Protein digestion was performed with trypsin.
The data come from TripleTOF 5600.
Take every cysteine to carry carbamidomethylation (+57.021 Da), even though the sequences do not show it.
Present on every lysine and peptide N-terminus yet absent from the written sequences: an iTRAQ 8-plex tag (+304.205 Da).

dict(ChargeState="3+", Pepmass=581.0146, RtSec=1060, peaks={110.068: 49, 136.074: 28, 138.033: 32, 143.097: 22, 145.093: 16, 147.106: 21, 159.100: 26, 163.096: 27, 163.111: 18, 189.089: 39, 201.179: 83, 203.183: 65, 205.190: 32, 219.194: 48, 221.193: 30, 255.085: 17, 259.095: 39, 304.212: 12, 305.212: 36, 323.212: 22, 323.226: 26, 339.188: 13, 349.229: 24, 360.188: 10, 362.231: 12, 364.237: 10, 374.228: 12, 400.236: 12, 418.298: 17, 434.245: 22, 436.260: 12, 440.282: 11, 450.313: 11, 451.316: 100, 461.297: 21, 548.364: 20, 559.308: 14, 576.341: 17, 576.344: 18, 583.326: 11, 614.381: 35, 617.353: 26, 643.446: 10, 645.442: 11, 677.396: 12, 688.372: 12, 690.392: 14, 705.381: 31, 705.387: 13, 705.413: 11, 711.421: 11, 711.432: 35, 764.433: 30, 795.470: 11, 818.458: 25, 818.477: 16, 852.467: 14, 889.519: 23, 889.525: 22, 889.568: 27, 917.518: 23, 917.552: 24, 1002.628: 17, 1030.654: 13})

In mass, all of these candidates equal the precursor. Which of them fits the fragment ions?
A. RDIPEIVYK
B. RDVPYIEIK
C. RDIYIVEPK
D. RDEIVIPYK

Candidate D. The b and y ion matches total 3 for A, 2 for B, 4 for C and 6 for D.

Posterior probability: 0.99
Peak identities: 451.316 is y1; 614.381 is y2; 711.432 is y3; 576.341 is b2; 705.381 is b3; 818.477 is b4; 559.308 is b2-NH3; 677.396 is a3; 136.074 is imm. Y; 305.212 is whole tag